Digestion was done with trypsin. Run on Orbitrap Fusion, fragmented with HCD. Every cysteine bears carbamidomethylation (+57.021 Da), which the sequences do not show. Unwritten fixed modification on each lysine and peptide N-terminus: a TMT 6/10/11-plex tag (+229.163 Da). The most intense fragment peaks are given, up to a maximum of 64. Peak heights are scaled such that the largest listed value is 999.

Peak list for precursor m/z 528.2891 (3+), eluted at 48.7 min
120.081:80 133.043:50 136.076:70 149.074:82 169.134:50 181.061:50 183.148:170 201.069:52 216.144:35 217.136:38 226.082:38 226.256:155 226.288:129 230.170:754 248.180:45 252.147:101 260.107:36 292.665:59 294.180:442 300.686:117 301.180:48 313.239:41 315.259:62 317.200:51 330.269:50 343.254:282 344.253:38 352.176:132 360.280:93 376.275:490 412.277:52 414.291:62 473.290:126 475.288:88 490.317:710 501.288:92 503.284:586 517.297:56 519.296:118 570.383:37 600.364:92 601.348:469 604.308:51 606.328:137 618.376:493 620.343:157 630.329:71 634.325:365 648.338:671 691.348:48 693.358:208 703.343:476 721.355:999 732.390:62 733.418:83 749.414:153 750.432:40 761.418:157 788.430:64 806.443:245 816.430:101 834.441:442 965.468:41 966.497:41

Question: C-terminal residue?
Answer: Lysine, i.e. K.

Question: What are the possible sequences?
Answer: LCMSLMQNK
Certainty: 0.99

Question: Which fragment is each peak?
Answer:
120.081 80 none
133.043 50 Imm-C(cam)
136.076 70 none
149.074 82 none
169.134 50 none
181.061 50 none
183.148 170 none
201.069 52 none
216.144 35 none
217.136 38 none
226.082 38 none
226.256 155 none
226.288 129 none
230.170 754 cleaved tag
248.180 45 none
252.147 101 none
260.107 36 MQ internal
292.665 59 none
294.180 442 none
300.686 117 none
301.180 48 y3-NH3++
313.239 41 none
315.259 62 a1
317.200 51 none
330.269 50 none
343.254 282 b1
344.253 38 none
352.176 132 none
360.280 93 none
376.275 490 y1
412.277 52 none
414.291 62 none
473.290 126 y2-NH3
475.288 88 a2
490.317 710 y2
501.288 92 none
503.284 586 b2
517.297 56 none
519.296 118 none
570.383 37 none
600.364 92 y3-H2O
601.348 469 y3-NH3
604.308 51 none
606.328 137 a3
618.376 493 y3
620.343 157 none
630.329 71 none
634.325 365 b3
648.338 671 none
691.348 48 none
693.358 208 a4
703.343 476 b4-H2O
721.355 999 b4
732.390 62 y4-NH3
733.418 83 none
749.414 153 y4
750.432 40 none
761.418 157 none
788.430 64 none
806.443 245 a5
816.430 101 b5-H2O
834.441 442 b5
965.468 41 none
966.497 41 none

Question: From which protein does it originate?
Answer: 26S proteasome non-ATPase regulatory subunit 1 (PSMD1, Q99460), residues 183 to 191.

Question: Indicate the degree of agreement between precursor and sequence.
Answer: The error is +0.5 ppm relative to the theoretical m/z of 528.2888.

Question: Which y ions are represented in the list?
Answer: y1, y2, y3 and y4.

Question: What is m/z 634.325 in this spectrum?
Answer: The annotation at m/z 634.325 is b3, which stands for the first 3 residues (LCM), charge 1+.